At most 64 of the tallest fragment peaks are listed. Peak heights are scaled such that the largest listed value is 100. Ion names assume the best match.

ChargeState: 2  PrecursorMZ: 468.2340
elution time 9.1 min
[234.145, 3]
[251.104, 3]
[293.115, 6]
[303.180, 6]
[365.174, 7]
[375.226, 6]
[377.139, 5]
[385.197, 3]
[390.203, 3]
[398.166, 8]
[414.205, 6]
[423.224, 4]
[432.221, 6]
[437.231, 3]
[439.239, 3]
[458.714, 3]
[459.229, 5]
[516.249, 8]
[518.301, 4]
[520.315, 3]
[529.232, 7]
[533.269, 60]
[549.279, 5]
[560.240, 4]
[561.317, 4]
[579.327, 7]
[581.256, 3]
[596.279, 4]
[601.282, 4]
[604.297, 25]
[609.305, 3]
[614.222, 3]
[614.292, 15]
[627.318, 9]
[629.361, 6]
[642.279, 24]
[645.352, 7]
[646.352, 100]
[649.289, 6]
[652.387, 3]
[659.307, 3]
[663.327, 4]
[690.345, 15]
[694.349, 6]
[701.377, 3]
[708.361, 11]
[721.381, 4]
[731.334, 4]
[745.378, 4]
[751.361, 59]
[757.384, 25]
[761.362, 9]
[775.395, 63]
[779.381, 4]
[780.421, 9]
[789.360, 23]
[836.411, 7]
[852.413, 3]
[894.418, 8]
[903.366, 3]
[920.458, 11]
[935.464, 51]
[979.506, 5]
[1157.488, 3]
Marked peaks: 423.224 = y_3, 579.327 = y_4, 708.361 = y_5, 390.203 = y_6(2+), 836.411 = y_7, 642.279 = b_6, 789.360 = b_7, 561.317 = y_4-18, 690.345 = y_5-18, 459.229 = parent-18(2+)
Top hit: [Formyl]-AGAEREFK
Assignment confidence: less likely, 35%
Also possible: anything else (more likely than not, 65%)
Measured neutral mass: 934.453 Da

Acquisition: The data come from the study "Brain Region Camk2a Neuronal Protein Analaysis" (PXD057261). Species of origin: Mus musculus. Brain tissue sonicated in urea/SDS lysis buffer, lipid and nucleic acid removal, pre-clearing, enrichment of azide-labelled proteins on DBCO agarose beads, digestion, desalting; nanoElute C18 25 cm, 32 min gradient, timsTOF Pro DDA-PASEF. Recorded for this sample: extract: BONCAT-labelled protein enrichment (DBCO beads). Digest: trypsin. The instrument was timsTOF Pro.